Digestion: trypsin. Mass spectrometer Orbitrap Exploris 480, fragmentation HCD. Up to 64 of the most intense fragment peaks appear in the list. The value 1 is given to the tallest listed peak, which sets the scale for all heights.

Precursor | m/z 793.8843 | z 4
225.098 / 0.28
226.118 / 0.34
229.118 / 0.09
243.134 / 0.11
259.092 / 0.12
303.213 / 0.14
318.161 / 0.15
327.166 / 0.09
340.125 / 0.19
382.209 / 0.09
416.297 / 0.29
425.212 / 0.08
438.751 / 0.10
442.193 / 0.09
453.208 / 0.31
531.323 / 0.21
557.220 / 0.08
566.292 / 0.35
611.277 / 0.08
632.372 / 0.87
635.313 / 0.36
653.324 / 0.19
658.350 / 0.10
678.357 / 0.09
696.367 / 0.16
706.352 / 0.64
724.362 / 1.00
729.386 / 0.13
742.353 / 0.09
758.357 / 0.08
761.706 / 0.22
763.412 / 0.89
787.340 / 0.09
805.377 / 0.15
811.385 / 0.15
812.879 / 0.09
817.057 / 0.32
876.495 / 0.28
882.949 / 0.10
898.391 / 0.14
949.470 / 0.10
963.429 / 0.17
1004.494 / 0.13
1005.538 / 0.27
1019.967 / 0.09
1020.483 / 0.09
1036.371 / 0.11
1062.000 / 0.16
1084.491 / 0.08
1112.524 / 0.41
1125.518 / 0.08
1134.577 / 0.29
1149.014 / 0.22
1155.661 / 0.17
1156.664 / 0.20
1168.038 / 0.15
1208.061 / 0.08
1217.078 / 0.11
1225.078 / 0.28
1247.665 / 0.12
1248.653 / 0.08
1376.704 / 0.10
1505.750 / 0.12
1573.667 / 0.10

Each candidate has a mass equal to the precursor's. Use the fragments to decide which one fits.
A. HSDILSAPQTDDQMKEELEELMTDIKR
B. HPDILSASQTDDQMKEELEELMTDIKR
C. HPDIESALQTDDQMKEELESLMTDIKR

Candidate A, HSDILSAPQTDDQMKEELEELMTDIKR. The counts of b and y ions that match are 31 for A, 22 for B and 9 for C.

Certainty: 99%
Annotation: 225.098 (b2); 226.118 (int PQ); 229.118 (int DI); 243.134 (int EL); 259.092 (int EE); 303.213 (y2); 318.161 (b6-H2O(2+)); 327.166 (b6(2+)); 340.125 (b3); 382.209 (y6(2+)); 416.297 (y3); 425.212 (a4); 438.751 (y7(2+)); 442.193 (int PQTD); 453.208 (b4); 531.323 (y4); 557.220 (int PQTDD); 566.292 (b5); 632.372 (y5); 635.313 (b6-H2O); 653.324 (b6); 696.367 (a7); 706.352 (b7-H2O); 724.362 (b7); 763.412 (y6); 817.057 (y20(3+)); 876.495 (y7); 882.949 (y14(2+)); 949.470 (b9); 963.429 (b17(2+)); 1004.494 (y16(2+)); 1005.538 (y8); 1019.967 (b18(2+)); 1062.000 (y17(2+)); 1084.491 (b19(2+)); 1112.524 (y18(2+)); 1134.577 (y9); 1149.014 (b20(2+)); 1168.038 (y19-NH3(2+)); 1225.078 (y20(2+)); 1247.665 (y10); 1376.704 (y11); 1505.750 (y12)